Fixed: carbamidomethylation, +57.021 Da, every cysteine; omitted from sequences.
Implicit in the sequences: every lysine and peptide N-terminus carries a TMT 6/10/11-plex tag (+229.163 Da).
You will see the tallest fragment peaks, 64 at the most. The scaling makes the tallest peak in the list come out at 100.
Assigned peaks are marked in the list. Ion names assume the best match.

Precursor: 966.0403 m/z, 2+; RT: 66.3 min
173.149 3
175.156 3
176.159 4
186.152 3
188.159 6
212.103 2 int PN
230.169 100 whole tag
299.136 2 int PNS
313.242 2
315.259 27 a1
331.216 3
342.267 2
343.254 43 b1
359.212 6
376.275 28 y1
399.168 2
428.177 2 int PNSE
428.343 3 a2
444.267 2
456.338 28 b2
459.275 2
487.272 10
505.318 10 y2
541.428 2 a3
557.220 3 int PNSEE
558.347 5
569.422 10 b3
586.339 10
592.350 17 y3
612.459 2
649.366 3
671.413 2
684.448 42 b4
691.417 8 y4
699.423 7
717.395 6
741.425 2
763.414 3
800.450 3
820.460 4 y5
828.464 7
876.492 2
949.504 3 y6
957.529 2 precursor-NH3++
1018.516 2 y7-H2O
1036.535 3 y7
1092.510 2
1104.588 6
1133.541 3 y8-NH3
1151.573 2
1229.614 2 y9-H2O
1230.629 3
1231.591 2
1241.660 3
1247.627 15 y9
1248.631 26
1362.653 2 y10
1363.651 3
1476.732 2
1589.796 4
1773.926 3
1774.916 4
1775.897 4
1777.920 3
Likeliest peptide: ILLDPNSEEVSEK [near certain, 99%]
Share of listed intensity explained: 69% | Bonds covered: 11 of 12 | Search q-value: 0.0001

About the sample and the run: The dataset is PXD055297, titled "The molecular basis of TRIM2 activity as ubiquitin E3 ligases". The study's record names Homo sapiens and Mus musculus. Sample conditions: method: TMT isobaric labelling, high pH reversed-phase fractionation, nanoLC-MS/MS DDA; fraction: fraction 11. Enzyme used for proteolysis: trypsin. Peptides were fragmented with HCD.